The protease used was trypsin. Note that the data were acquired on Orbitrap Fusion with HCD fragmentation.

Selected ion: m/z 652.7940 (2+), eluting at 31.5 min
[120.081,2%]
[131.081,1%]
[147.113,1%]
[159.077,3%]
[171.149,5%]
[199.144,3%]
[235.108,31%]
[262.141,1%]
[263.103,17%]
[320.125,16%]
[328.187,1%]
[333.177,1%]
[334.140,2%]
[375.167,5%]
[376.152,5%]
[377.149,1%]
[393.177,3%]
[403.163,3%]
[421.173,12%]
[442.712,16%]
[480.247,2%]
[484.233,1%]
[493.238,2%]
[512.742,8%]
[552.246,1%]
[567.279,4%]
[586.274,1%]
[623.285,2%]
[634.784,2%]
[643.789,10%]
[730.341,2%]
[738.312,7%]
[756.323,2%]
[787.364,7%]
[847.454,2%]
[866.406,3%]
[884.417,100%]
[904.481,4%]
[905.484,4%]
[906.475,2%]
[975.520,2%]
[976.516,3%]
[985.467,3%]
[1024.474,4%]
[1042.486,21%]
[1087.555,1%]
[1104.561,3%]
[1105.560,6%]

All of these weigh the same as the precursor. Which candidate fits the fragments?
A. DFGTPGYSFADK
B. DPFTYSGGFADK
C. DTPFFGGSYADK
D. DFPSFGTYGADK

A, which is DFGTPGYSFADK.

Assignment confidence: high, 99%
Assigned peaks:
y(1) 147.113
y(2) 262.141
y(3) 333.177
y(4) 480.247
y(5) 567.279
y(6) 730.341
y(7) 787.364
y(8) 884.417
y(8)(2+) 442.712
y(9) 985.467
y(9)(2+) 493.238
y(10) 1042.486
b(2) 263.103
b(3) 320.125
b(4) 421.173
b(7) 738.312
y(8)-H2O 866.406
y(9)-H2O(2+) 484.233
y(10)-H2O 1024.474
y(10)-H2O(2+) 512.742
y(11)-H2O(2+) 586.274
b(4)-H2O 403.163
a(2) 235.108
a(4) 393.177
precursor-H2O(2+) 643.789
GT-CO internal 131.081
GT internal 159.077
FAD internal 334.140
PGYSF internal 552.246
PGYSFA internal 623.285
imm. F 120.081